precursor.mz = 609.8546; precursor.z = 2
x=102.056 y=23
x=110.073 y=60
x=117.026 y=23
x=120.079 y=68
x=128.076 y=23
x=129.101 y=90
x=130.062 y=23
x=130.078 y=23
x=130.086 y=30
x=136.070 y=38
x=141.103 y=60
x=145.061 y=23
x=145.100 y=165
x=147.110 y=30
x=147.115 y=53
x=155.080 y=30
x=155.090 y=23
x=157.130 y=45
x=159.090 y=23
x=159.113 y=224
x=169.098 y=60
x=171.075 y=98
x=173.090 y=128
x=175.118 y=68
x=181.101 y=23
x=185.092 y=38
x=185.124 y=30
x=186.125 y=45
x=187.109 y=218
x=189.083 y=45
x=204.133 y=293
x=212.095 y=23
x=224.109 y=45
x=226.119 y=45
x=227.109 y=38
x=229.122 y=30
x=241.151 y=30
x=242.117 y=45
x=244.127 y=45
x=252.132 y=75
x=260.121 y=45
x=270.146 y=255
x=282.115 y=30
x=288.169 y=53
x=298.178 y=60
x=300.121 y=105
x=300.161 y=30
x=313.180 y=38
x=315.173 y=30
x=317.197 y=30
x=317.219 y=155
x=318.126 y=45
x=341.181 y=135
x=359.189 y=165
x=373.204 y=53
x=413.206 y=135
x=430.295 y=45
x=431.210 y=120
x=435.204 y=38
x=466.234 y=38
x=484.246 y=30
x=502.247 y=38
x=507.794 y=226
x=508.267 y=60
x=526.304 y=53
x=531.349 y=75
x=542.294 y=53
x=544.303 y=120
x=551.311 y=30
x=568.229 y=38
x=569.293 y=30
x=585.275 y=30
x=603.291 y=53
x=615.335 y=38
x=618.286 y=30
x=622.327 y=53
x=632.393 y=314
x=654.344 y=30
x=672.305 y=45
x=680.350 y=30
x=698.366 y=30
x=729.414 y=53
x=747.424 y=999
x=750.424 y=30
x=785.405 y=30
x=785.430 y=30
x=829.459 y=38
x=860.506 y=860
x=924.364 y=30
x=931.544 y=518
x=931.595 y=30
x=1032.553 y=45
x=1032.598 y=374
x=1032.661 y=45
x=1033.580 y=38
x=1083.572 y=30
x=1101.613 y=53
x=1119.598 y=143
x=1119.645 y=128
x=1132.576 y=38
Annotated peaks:
- 147.12: y1 +K
- 204.13: y2 +G
- 317.22: y3 +I
- 430.30: y4 +L
- 531.35: y5 +T
- 632.39: y6 +T
- 747.42: y7 +D
- 860.51: y8 +I
- 931.54: y9 +A
- 1032.60: y10 +T
- 1119.65: y11 +S
- 187.11: b2 +VS
- 359.19: b4 +TA
- 129.10: y1-H2O
- 130.09: y1-NH3
- 186.13: y2-H2O
- 729.41: y7-H2O
- 507.79: y10-H2O++
- 1101.61: y11-H2O
- 551.31: y11-H2O++
- 169.10: b2-H2O
- 270.15: b3-H2O
- 341.18: b4-H2O
- 569.29: b6-H2O
- 159.11: a2
- 373.20: int. STAI
- 431.21: int. IDTT
Rank 1: VSTAIDTTLIGK
Match probability: 99%
Molecular formula: C53H95N13O19
Theoretical neutral mass: 1217.6867 Da
Intensity explained: 62%
Order taken from the database: none

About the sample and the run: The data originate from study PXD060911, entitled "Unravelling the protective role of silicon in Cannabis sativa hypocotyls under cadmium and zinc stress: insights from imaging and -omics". Source species: Cannabis sativa. Proteolysis: trypsin. Precursors were fragmented using CID; instrument: TripleTOF 6600.